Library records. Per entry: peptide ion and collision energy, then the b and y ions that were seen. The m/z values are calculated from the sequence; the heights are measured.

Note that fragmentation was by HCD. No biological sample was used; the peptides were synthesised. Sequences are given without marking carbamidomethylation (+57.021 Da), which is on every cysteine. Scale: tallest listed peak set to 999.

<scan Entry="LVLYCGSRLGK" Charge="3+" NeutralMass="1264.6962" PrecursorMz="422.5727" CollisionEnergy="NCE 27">
<masses>147.113 204.134 213.160 309.190 317.218 326.244 389.205 470.737 527.279 560.352 576.813 617.373 777.404 940.467</masses>
<heights>20 30 320 10 20 10 340 559 999 30 200 270 470 110</heights>
<annotation>"y1" "y2" "b2" "y6^2" "y3" "b3" "y7^2" "y8^2" "y9^2" "y5" "y10^2" "y6" "y7" "y8"</annotation>
</scan>

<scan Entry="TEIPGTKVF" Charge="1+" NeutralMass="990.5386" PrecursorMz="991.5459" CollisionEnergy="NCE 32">
<masses>231.098 344.182 393.250 494.297 551.319 599.304 648.372 727.398 761.456 826.467</masses>
<heights>250 70 150 30 30 50 999 30 130 190</heights>
<annotation>"b2" "b3" "y3" "y4" "y5" "b6" "y6" "b7" "y7" "b8"</annotation>
</scan>

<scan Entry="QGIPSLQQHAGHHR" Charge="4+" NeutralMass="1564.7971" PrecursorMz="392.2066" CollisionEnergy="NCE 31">
<masses>156.593 175.119 186.087 225.122 238.790 253.633 289.151 299.171 312.178 357.681 361.857 421.710 423.218 449.237 483.256 485.739 506.258 542.281 577.295 585.797 634.324 714.354 842.413 970.471</masses>
<heights>70 669 240 70 40 60 120 310 440 390 50 100 300 150 80 240 669 350 999 629 130 430 150 50</heights>
<annotation>"y2^2" "y1" "b2" "y3^2" "y6^3" "y4^2" "y5^2" "b3" "y2" "y6^2" "y9^3" "y7^2" "y11^3" "y3" "b5" "y8^2" "y4" "y9^2" "y5" "y10^2" "y11^2" "y6" "y7" "y8"</annotation>
</scan>

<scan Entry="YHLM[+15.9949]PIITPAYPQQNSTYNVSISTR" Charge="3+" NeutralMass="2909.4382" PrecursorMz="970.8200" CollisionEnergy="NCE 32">
<masses>175.119 276.167 301.130 363.199 414.214 476.283 493.262 561.249 563.315 662.383 771.386 776.426 797.895 879.426 884.470 939.489 963.471 985.518 1040.537 1127.569 1153.607 1241.612 1316.671 1369.671 1497.729 1594.782</masses>
<heights>170 70 230 569 250 240 210 529 809 170 280 529 999 210 480 460 140 599 500 659 509 809 500 709 100 739</heights>
<annotation>"y1" "y2" "b2" "y3" "b3" "y4" "b8^2" "b4" "y5" "y6" "b6" "y7" "y14^2" "y15^2" "b7" "y8" "y17^2" "b8" "y9" "y10" "b10" "y11" "b11" "y12" "y13" "y14"</annotation>
</scan>

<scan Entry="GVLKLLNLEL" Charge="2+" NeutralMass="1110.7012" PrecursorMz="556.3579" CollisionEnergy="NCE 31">
<masses>132.102 157.097 270.181 369.747 398.276 426.289 511.360 624.444 738.487 842.535 851.571 955.619 980.614</masses>
<heights>504 222 121 161 81 71 192 394 999 81 706 101 232</heights>
<annotation>"y1" "b2" "b3" "b7^2" "b4" "b8^2" "b5" "b6" "b7" "y7" "b8" "y8" "b9"</annotation>
</scan>

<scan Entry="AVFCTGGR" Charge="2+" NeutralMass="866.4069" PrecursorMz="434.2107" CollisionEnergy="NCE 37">
<masses>171.113 175.119 232.140 275.624 289.162 390.210 550.240 697.309 796.377</masses>
<heights>280 210 30 40 240 799 859 999 30</heights>
<annotation>"b2" "y1" "y2" "y5^2" "y3" "y4" "y5" "y6" "y7"</annotation>
</scan>

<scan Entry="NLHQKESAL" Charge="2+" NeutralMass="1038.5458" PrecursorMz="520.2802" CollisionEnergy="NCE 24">
<masses>132.102 203.139 228.134 365.193 406.717 419.214 454.733 463.259 493.252 547.309 621.347 675.367 750.389 812.426 837.421 908.458</masses>
<heights>260 90 120 170 999 70 549 150 90 70 30 210 70 340 90 140</heights>
<annotation>"y1" "y2" "b2" "b3" "y7^2" "y4" "b8^2" "y8^2" "b4" "y5" "b5" "y6" "b6" "y7" "b7" "b8"</annotation>
</scan>

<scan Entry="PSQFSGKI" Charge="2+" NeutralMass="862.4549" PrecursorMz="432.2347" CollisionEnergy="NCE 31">
<masses>132.102 185.092 260.197 313.151 317.218 404.250 460.219 547.251 551.319 604.273 679.377 732.367 766.409</masses>
<heights>280 310 240 300 260 360 70 80 450 70 120 90 999</heights>
<annotation>"y1" "b2" "y2" "b3" "y3" "y4" "b4" "b5" "y5" "b6" "y6" "b7" "y7"</annotation>
</scan>

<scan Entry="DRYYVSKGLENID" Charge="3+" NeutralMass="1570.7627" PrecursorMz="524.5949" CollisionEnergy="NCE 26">
<masses>134.045 247.129 272.135 349.169 435.199 485.243 541.785 598.262 606.306 663.328 697.330 719.870 784.362 912.457</masses>
<heights>400 80 30 10 40 10 50 240 240 999 300 160 90 20</heights>
<annotation>"y1" "y2" "b2" "b5^2" "b3" "b8^2" "b9^2" "b4" "b10^2" "b11^2" "b5" "b12^2" "b6" "b7"</annotation>
</scan>

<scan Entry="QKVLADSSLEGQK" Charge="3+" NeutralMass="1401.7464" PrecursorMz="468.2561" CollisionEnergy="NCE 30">
<masses>147.113 257.161 275.171 287.663 328.192 331.179 332.193 356.229 371.708 374.695 461.235 467.727 469.313 540.350 574.320 637.851 655.377 661.352 742.409 748.384 829.441 863.411 934.448 1047.532</masses>
<heights>210 60 60 110 30 30 659 80 20 40 999 30 50 40 729 30 70 589 40 350 80 190 90 30</heights>
<annotation>"y1" "b2" "y2" "y5^2" "b6^2" "y6^2" "y3" "b3" "b7^2" "y7^2" "y4" "y9^2" "b4" "b5" "y5" "y12^2" "b6" "y6" "b7" "y7" "b8" "y8" "y9" "y10"</annotation>
</scan>

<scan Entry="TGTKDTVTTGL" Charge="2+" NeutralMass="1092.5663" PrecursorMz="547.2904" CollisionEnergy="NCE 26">
<masses>132.102 159.076 189.123 290.171 391.219 402.709 481.743 503.246 604.294 703.362 804.410 905.457 935.504 962.479</masses>
<heights>341 294 999 658 282 59 82 59 141 681 846 576 71 400</heights>
<annotation>"y1" "b2" "y2" "y3" "y4" "b8^2" "b10^2" "b5" "b6" "b7" "b8" "b9" "y9" "b10"</annotation>
</scan>

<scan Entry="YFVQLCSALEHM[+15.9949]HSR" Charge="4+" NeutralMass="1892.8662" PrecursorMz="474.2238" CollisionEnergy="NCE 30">
<masses>175.119 262.151 311.139 342.156 361.838 399.210 406.677 410.207 415.182 463.219 498.738 538.266 542.254 546.245 622.269 651.350 678.811 683.304 748.339 812.347 925.431</masses>
<heights>90 100 639 210 20 180 80 280 60 350 330 370 999 140 460 130 160 190 120 150 60</heights>
<annotation>"y1" "y2" "b2" "y5^2" "y9^3" "y3" "y6^2" "b3" "y10^3" "y7^2" "y8^2" "b4" "y9^2" "y4" "y10^2" "b5" "y11^2" "y5" "b12^2" "y6" "y7"</annotation>
</scan>

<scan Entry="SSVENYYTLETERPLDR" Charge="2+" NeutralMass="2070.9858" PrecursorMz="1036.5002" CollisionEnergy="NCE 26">
<masses>175.119 290.146 500.283 615.328 656.384 680.289 696.859 778.391 835.413 886.474 899.934 949.468 992.984 1015.517 1057.484 1229.648 1287.574 1392.712 1572.718 1897.881</masses>
<heights>999 40 360 40 190 80 50 40 440 110 40 50 40 130 30 40 40 70 170 629</heights>
<annotation>"y1" "y2" "y4" "y10^2" "y5" "b6" "y11^2" "y12^2" "y13^2" "y7" "y14^2" "y15^2" "y16^2" "y8" "b9" "y10" "b11" "y11" "b13" "b16"</annotation>
</scan>

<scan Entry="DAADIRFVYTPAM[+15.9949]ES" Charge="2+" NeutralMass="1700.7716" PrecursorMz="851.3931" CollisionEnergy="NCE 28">
<masses>106.050 187.071 235.092 258.108 373.135 382.128 453.165 486.219 550.218 576.788 625.314 642.321 651.265 660.833 734.350 789.389 814.329 888.457 1051.521 1152.568 1216.567 1320.658 1329.651 1444.678 1467.694</masses>
<heights>10 50 30 20 50 240 40 150 999 40 30 60 260 40 20 40 40 250 360 889 30 150 10 10 50</heights>
<annotation>"y1" "b2" "y2" "b3" "b4" "y3" "y4" "b5" "y5" "b10^2" "b11^2" "b6" "y6" "b12^2" "b13^2" "b7" "y7" "b8" "b9" "b10" "y10" "b12" "y11" "y12" "b13"</annotation>
</scan>